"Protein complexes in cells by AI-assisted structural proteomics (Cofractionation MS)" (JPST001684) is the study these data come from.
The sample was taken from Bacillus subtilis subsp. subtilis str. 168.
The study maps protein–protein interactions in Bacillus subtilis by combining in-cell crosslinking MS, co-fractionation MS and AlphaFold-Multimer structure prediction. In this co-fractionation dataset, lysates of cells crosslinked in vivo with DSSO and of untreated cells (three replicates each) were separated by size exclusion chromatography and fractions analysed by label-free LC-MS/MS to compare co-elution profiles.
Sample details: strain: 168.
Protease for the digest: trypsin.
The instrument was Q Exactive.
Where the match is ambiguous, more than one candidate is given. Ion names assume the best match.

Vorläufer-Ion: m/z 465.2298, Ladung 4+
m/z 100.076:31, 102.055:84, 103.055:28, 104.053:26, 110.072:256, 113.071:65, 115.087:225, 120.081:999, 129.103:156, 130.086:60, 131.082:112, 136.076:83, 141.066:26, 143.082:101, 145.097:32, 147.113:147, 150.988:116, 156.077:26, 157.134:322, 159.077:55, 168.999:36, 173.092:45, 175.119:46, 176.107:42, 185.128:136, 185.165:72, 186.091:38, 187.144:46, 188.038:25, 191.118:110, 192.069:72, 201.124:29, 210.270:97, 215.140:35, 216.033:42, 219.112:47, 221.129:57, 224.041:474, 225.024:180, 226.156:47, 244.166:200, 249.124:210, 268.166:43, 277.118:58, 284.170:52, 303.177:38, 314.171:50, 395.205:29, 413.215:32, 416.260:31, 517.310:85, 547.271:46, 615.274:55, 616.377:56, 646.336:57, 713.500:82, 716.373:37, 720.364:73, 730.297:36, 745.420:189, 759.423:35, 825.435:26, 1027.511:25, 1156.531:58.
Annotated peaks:
- y1, 147.113
- y2, 284.170
- y3, 413.215
- y5, 615.274
- y6, 730.297
- y12++, 720.364
- b2, 143.082
- y1-H2O, 129.103
- y1-NH3, 130.086
- y3-H2O, 395.205
- a2, 115.087
- immonium E, 102.055
- immonium H, 110.072
- immonium F, 120.081
Possible sequences:
#1 AAFEPIRETLDSDEHK: strong
Monoisotopic mass: 1856.8905 Da; Mass error: -0.2 ppm; Explained intensity: 37%; Bond coverage: 7 of 15; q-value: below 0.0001; Source protein: Replication restart protein PriA (priA, P94461); Location: 274-289; Species: Bacillus subtilis; Measured neutral mass: 1856.890 Da; Order not shown by the fragments: F3-E4, P5-L10, S12-D13